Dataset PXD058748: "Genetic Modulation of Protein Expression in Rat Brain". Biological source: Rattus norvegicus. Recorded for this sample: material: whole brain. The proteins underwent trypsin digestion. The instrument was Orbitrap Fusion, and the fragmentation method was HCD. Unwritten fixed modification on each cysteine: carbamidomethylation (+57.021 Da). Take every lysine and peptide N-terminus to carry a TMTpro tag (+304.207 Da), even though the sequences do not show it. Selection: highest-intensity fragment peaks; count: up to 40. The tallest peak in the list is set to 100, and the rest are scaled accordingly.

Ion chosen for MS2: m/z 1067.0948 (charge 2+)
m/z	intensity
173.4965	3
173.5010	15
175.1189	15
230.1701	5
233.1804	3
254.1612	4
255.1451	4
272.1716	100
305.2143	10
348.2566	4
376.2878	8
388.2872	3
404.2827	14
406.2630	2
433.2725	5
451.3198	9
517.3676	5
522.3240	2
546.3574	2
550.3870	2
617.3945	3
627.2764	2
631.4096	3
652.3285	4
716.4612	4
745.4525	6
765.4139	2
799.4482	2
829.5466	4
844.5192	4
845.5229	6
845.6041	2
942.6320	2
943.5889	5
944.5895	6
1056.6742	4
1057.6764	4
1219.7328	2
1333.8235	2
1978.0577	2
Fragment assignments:
175.1189  y1
272.1716  y2
404.2827  b1
517.3676  b2
631.4096  b3
745.4525  b4
844.5192  b5
943.5889  b6
1056.6742  b7
1219.7328  b8
254.1612  y2-18
255.1451  y2-17
376.2878  a1
305.2143  tag ion
1057.6764  b7+i
Rank 1: VLNNVVIYLLGDEDPR
Confidence in the match: near certain, 99%
Calculated mass: 2132.1802 Da
Cleavages seen: 10 of 15
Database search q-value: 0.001
Protein's organism: Rattus norvegicus
Neutral mass: 2132.175 Da